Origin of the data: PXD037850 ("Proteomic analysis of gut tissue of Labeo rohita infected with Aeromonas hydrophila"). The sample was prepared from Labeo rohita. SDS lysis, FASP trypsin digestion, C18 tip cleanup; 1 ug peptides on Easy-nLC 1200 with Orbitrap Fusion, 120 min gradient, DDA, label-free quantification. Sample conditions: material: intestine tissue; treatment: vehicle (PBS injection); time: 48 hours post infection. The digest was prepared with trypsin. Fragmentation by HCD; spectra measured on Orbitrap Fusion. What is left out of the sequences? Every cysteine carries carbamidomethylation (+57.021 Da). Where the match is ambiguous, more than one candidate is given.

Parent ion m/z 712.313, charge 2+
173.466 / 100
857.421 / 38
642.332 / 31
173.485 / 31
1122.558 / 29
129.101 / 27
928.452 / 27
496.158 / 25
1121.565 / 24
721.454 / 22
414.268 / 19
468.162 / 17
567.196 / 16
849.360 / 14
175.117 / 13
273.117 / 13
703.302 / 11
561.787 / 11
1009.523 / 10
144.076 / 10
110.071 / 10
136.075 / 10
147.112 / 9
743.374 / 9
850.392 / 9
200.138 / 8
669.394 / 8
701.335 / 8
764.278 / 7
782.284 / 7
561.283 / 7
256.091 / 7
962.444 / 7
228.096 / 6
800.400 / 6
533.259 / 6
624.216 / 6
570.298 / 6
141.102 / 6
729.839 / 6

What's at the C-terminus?
Arginine, written R.

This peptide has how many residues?
13 residues long.

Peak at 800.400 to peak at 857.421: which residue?
It works out to 57.021, which fits glycine (G) (residue mass 57.021).

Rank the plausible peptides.
[Gln->pyro-Glu]-QCSHAGGTPPSWR [0.99]

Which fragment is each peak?
- y1, 175.117
- y5, 642.332
- y6, 743.374
- y7, 800.400
- y8, 857.421
- y9, 928.452
- y10^2, 533.259
- b4, 496.158
- b5, 567.196
- b6, 624.216
- b8, 782.284
- b8-H2O, 764.278
- a4, 468.162
- precursor-H2O^2, 703.302
- H immonium, 110.071